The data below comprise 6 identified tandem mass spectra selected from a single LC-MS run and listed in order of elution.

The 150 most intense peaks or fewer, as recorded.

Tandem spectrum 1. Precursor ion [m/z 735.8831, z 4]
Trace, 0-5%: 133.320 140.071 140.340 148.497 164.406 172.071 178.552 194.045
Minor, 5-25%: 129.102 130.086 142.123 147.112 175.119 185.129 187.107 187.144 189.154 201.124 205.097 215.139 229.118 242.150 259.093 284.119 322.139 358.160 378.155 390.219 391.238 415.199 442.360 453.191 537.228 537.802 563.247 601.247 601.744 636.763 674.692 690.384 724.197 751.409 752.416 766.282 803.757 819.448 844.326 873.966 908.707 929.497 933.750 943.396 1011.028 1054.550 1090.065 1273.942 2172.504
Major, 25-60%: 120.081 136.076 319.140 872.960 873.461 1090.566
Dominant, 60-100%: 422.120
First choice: LTNGFEVASYIGGEGHNLQEHSVVLIR selected as M+1
Conf.: fairly confident
Bonds covered: 8 of 26; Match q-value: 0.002; Protein's organism: Candidatus Thiodictyon; Stretches of unproven order: L1-T2, N3-V7, G12-E14, G15-I26
Fragment ions:
* 120.081 = immonium F
* 136.076 = immonium Y
* 175.119 = y1
* 187.144 = a2
* 215.139 = b2
* 319.140 = int. NGF
* 322.139 = int. ASY
* 751.409 = y13^2
* 872.960 = y16^2
* 873.461 = y16^2 M+1
* 873.966 = y16^2 M+2
* 929.497 = y17^2
* 1011.028 = y18^2
* 1054.550 = y19^2
* 1090.065 = y20^2
* 1090.566 = y20^2 M+1

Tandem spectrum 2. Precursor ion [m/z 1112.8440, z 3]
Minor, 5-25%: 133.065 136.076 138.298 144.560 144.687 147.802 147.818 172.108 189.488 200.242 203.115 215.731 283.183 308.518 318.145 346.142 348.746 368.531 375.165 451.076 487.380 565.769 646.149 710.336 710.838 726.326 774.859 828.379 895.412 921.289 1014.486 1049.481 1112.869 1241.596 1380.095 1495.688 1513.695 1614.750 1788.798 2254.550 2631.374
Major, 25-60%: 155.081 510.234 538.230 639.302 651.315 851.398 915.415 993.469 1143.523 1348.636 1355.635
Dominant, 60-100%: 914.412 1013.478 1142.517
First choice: PGYGYLEAAAHFAAESSTGTNVEVSTTDDFTK
Conf.: confident
Bonds covered: 20 of 31; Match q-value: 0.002; Protein's organism: Candidatus Thiodictyon; Stretches of unproven order: P1-G2, E7-A8, G19-T20, S25-T26, T27-K32
Fragment ions:
* 136.076 = immonium Y
* 155.081 = b2
* 318.145 = b3
* 375.165 = b4
* 510.234 = a5
* 538.230 = b5
* 565.769 = b11^2
* 639.302 = b12^2
* 651.315 = b6
* 710.336 = b14^2
* 710.838 = b14^2 M+1
* 726.326 = y6
* 774.859 = b15^2
* 851.398 = b8
* 914.412 = y8
* 915.415 = y8 M+1
* 993.469 = b10
* 1013.478 = y9
* 1014.486 = y9 M+1
* 1142.517 = y10
* 1143.523 = y10 M+1
* 1241.596 = y11
* 1348.636 = b13
* 1355.635 = y12
* 1495.688 = y14-H2O
* 1513.695 = y14
* 1614.750 = y15
* 1788.798 = y17

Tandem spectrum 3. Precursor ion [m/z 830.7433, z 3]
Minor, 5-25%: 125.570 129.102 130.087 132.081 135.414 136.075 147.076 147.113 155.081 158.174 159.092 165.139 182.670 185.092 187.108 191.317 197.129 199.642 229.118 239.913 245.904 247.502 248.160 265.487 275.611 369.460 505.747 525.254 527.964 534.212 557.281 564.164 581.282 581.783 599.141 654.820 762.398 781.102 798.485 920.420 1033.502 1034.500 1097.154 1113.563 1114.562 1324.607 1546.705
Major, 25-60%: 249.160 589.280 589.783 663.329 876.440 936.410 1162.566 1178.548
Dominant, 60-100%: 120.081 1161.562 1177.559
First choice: LYEMATAGTLLFPGM(ox)NVNDSVTK selected as M+2
Conf.: fairly confident
Bonds covered: 7 of 22; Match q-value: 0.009; Protein's organism: Candidatus Thiodictyon; Stretches of unproven order: L1-L11, P13-M15, N18-V21
Fragment ions:
* 120.081 = immonium F
* 129.102 = y1-H2O
* 130.087 = y1-NH3
* 136.075 = immonium Y
* 147.113 = y1
* 155.081 = int. PG
* 187.108 = int. SV
* 248.160 = y2
* 249.160 = a2
* 557.281 = y11-CH4SO^2
* 589.280 = y11^2
* 589.783 = y11^2 M+1
* 663.329 = y6
* 762.398 = y7
* 876.440 = y8
* 920.420 = b9-H2O
* 1033.502 = b10-H2O
* 1034.500 = b10-H2O M+1
* 1177.559 = y11
* 1324.607 = y12

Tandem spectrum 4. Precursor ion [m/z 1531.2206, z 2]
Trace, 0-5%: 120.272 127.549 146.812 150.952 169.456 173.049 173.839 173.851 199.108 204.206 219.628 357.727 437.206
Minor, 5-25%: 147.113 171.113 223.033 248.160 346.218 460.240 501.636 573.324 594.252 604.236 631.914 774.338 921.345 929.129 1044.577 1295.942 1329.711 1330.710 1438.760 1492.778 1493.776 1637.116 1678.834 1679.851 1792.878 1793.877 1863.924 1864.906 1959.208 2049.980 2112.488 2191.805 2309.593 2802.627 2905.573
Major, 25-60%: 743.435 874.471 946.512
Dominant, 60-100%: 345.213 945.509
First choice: VAEGTGNYGYNAANGEYGDLVAMGILDPTK selected as M+1
Conf.: fairly confident
Other candidates: VAEGTGNYGYN(deam)AANGEYGDLVAMGILDPTK (doubtful)
Either deamidation, or the instrument picked a heavier isotope.
Bonds covered: 15 of 29; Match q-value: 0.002; Protein's organism: Candidatus Thiodictyon; Stretches of unproven order: V1-A2, E3-A12, G15-E16, G18-L20, G24-I25
Fragment ions, taking the likeliest candidate:
* 147.113 = y1
* 171.113 = b2
* 199.108 = int. PT
* 248.160 = y2
* 345.213 = y3
* 346.218 = y3 M+1
* 460.240 = y4
* 573.324 = y5
* 743.435 = y7
* 774.338 = b8-H2O
* 874.471 = y8
* 945.509 = y9
* 946.512 = y9 M+1
* 1044.577 = y10
* 1329.711 = y13
* 1330.710 = y13 M+1
* 1492.778 = y14
* 1493.776 = y14 M+1
* 1678.834 = y16
* 1679.851 = y16 M+1
* 1792.878 = y17
* 1793.877 = y17 M+1
* 1863.924 = y18

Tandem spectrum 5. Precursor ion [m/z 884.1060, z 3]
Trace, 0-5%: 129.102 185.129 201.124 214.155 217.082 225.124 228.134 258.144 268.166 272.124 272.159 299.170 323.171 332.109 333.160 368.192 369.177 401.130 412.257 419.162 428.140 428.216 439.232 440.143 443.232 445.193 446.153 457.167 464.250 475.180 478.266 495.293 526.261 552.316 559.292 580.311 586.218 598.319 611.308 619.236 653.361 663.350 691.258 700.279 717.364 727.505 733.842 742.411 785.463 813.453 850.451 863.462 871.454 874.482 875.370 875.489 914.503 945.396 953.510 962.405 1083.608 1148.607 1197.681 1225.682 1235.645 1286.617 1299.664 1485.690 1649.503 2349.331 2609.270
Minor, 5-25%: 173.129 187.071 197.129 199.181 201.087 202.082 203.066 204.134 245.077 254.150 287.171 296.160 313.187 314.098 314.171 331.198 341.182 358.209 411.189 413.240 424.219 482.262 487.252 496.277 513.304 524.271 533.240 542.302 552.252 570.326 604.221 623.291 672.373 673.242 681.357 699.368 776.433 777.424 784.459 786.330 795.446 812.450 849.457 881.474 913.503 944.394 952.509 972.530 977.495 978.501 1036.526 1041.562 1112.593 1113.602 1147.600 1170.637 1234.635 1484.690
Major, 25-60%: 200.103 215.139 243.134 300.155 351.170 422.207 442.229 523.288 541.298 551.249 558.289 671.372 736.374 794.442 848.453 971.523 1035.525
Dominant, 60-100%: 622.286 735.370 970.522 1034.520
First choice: EIAQVGTISANSDESIGEIIAEAM(ox)GK selected as M+1
Conf.: confident
Bonds covered: 20 of 25; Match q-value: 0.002; Protein's organism: Candidatus Thiodictyon; Stretches of unproven order: E1-I2, S9-A10, N11-D13, G25-K26
Fragment ions:
* 129.102 = y1-H2O
* 173.129 = int. IS-CO
* 185.129 = int. IA
* 187.071 = int. GE
* 200.103 = int. AQ
* 201.087 = int. AE
* 201.124 = int. IS
* 202.082 = int. NS
* 203.066 = int. SD
* 204.134 = y2
* 215.139 = a2
* 217.082 = int. ES
* 225.124 = b2-H2O
* 228.134 = int. QV
* 243.134 = b2
* 245.077 = int. DE
* 254.150 = int. GTI-H2O
* 258.144 = int. VGT
* 272.124 = int. AEA
* 272.159 = int. GTI
* 287.171 = y3-CH4SO
* 296.160 = b3-H2O
* 299.170 = int. AQV
* 300.155 = int. IGE
* 313.187 = int. IAQ
* 314.098 = int. SDE-H2O
* 314.171 = b3
* 332.109 = int. SDE
* 333.160 = y3-H2O
* 351.170 = y3
* 358.209 = y4-CH4SO
* 368.192 = y7^2
* 412.257 = int. IAQV
* 413.240 = int. IGEI
* 419.162 = int. AEAM(ox)
* 422.207 = y4
* 424.219 = b4-H2O
* 442.229 = b4
* 443.232 = b4 M+1
* 445.193 = int. DESI
* 446.153 = int. NSDE
* 487.252 = y5-CH4SO
* 513.304 = a5
* 523.288 = b5-H2O
* 524.271 = b5-NH3
* 533.240 = y5-H2O
* 541.298 = b5
* 542.302 = b5 M+1
* 551.249 = y5
* 552.252 = y5 M+1
* 558.289 = y6-CH4SO
* 559.292 = y6-CH4SO M+1
* 570.326 = a6
* 580.311 = b6-H2O
* 598.319 = b6
* 622.286 = y6
* 623.291 = y6 M+1
* 671.372 = a7
* 672.373 = a7 M+1
* 681.357 = b7-H2O
* 699.368 = b7
* 717.364 = y7-H2O
* 735.370 = y7
* 736.374 = y7 M+1
* 784.459 = a8
* 785.463 = a8 M+1
* 794.442 = b8-H2O
* 795.446 = b8-H2O M+1
* 812.450 = b8
* 813.453 = b8 M+1
* 848.453 = y8
* 849.457 = y8 M+1
* 881.474 = b9-H2O
* 913.503 = y9-CH4SO
* 914.503 = y9-CH4SO M+1
* 952.509 = b10-H2O
* 953.510 = b10-H2O M+1
* 970.522 = b10
* 971.523 = b10 M+1
* 972.530 = b10 M+2
* 977.495 = y9
* 978.501 = y9 M+1
* 1034.520 = y10
* 1035.525 = y10 M+1
* 1036.526 = y10 M+2
* 1083.608 = y11-CH4SO
* 1147.600 = y11
* 1148.607 = y11 M+1
* 1170.637 = y12-CH4SO
* 1234.635 = y12
* 1235.645 = y12 M+1
* 1286.617 = b13
* 1484.690 = b15-H2O
* 1485.690 = b15-H2O M+1

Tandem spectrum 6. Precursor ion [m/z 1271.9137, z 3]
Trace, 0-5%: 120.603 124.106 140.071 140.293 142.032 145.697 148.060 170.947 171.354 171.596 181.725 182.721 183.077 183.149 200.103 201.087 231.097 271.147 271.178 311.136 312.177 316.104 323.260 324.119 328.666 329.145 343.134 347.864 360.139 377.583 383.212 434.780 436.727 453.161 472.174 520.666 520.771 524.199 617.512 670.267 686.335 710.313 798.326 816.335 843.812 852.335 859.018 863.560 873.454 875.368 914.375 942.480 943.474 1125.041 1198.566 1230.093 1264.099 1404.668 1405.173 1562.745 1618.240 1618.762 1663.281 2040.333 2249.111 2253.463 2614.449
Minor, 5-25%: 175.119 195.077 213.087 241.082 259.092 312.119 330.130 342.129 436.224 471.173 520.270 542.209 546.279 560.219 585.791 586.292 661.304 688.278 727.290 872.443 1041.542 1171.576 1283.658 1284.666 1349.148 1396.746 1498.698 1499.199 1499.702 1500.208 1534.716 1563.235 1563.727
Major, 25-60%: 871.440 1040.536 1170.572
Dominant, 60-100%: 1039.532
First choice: ETEEAQGAGDQGLMFGYATN(deam)ETDLLMPAPIDYAHR selected as M+1
Conf.: fairly confident
Bonds covered: 21 of 34; Protein's organism: Candidatus Thiodictyon; Stretches of unproven order: E1-T2, E4-A5, G9-Q11, G12-L13, G16-D23, P29-I30
Fragment ions:
* 175.119 = y1
* 183.077 = int. EA-H2O
* 200.103 = int. AQ
* 201.087 = int. EA
* 213.087 = b2-H2O
* 231.097 = b2
* 241.082 = int. EE-H2O
* 259.092 = int. EE
* 311.136 = int. EAQ-H2O
* 312.119 = int. EEA-H2O
* 312.177 = y2
* 329.145 = int. EAQ
* 330.130 = int. EEA
* 342.129 = b3-H2O
* 343.134 = b3-H2O M+1
* 360.139 = b3
* 383.212 = y3
* 436.224 = y7^2
* 436.727 = y7^2 M+1
* 471.173 = b4-H2O
* 472.174 = b4-H2O M+1
* 520.270 = y9^2
* 520.771 = y9^2 M+1
* 542.209 = b5-H2O
* 546.279 = y4
* 560.219 = b5
* 585.791 = y10^2
* 586.292 = y10^2 M+1
* 661.304 = y5
* 670.267 = b6-H2O
* 688.278 = b6
* 727.290 = b7-H2O
* 798.326 = b8-H2O
* 816.335 = b8
* 871.440 = y7
* 872.443 = y7 M+1
* 873.454 = y7 M+2
* 942.480 = y8
* 1039.532 = y9
* 1040.536 = y9 M+1
* 1041.542 = y9 M+2
* 1125.041 = y20^2
* 1170.572 = y10
* 1171.576 = y10 M+1
* 1198.566 = y21^2
* 1264.099 = y22^2
* 1283.658 = y11
* 1284.666 = y11 M+1
* 1349.148 = y24^2
* 1396.746 = y12
* 1404.668 = y25-NH3^2
* 1405.173 = y25-NH3^2 M+1
* 1534.716 = y28^2
* 1563.235 = y29^2
* 1563.727 = y29^2 M+1
* 1618.240 = y30-H2O^2

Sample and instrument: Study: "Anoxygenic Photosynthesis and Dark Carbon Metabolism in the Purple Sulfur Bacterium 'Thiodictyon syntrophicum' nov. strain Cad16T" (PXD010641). The sample comes from Candidatus Thiodictyon syntrophicum str. Cad16. Experimental condition: strain: Cad16T; genome: GCA_002813775.1; material: cells from in situ dialysis bag culture; medium: autotrophic Pfennig's medium II; setting: Lake Cadagno chemocline, in situ. Protease for the digest: trypsin. MS/MS on Q Exactive, fragmentation by HCD.